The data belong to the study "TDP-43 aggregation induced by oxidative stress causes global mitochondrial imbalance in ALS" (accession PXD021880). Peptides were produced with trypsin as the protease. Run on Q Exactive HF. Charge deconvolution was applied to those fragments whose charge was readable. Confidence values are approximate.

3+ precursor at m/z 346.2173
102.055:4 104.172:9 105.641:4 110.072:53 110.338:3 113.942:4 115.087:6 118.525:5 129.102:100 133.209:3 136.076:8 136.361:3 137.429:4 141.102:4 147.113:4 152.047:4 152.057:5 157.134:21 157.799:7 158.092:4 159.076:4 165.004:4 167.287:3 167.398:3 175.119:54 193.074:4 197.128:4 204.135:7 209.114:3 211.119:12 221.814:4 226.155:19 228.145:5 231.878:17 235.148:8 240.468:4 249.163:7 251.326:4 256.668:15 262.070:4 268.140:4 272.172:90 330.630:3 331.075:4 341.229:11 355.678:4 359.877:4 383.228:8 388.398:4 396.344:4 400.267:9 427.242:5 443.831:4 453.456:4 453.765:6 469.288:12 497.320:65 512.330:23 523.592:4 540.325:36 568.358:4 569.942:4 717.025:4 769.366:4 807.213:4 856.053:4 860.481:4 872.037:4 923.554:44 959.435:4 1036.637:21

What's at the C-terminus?
Arginine, written R.

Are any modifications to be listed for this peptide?
No modification to report.

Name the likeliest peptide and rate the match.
{"LARQAPKPR": "99%"}

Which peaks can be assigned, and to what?
y1 at 175.119; y2 at 272.172; y3 at 400.267; y4 at 497.320; y4++ at 249.163; y5 at 568.358; y8 at 923.554; b3 at 341.229; b4 at 469.288; b4++ at 235.148; b5 at 540.325; y1-NH3 at 158.092; y8-NH3++ at 453.765; a2 at 157.134; a5 at 512.330; prec at 1036.637; internal PK at 226.155; internal AR at 228.145; internal ARQA at 427.242

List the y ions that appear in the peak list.
y1, y2, y3, y4, y5 and y8.

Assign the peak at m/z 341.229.
Identity of m/z 341.229: b3 - the first 3 residues (LAR), charge 1+.

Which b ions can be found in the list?
b3, b4 and b5.

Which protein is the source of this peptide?
Dermcidin (DCD, P81605, Homo sapiens), residues 51 to 59.